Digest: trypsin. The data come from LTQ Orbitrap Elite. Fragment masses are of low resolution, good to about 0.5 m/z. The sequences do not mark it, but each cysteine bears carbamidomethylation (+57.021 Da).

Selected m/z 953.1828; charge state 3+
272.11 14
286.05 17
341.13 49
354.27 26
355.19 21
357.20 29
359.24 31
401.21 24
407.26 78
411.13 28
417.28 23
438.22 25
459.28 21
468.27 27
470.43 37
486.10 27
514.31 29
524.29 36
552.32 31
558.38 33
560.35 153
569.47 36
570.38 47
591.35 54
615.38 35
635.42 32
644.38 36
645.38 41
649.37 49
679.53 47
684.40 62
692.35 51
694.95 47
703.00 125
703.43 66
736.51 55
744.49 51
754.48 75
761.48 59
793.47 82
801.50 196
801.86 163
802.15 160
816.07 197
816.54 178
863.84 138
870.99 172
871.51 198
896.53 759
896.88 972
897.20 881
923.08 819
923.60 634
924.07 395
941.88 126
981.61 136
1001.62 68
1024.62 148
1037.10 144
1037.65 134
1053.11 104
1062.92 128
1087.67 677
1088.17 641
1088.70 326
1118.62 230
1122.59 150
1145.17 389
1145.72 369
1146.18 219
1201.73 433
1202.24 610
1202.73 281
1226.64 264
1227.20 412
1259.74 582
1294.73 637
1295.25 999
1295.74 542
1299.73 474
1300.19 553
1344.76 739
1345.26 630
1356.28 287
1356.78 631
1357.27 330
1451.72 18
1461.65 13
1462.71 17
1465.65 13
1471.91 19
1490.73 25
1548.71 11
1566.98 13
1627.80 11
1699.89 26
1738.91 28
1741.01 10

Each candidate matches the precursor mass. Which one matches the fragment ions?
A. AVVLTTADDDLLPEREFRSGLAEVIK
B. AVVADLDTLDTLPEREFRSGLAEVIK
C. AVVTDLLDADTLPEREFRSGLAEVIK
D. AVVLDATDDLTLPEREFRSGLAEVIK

Choose B, AVVADLDTLDTLPEREFRSGLAEVIK. Ion types: b and y; matched: 11 for A, 18 for B, 12 for C and 14 for D.

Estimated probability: 99%
Ion assignments: 341.13: b4, 359.24: y3, 438.22: b5-H2O, 470.43: y4-H2O, 560.35: y10^2+, 569.47: b6, 684.40: b7, 703.00: y12^2+, 801.50: y21^3+, 816.07: y14^2+, 816.54: y8, 896.88: y24^3+, 923.08: y16^2+, 1037.10: y18^2+, 1087.67: y19^2+, 1145.17: y20^2+, 1201.73: y21^2+, 1294.73: y23^2+, 1299.73: b24^2+, 1356.28: b25^2+, 1738.91: b16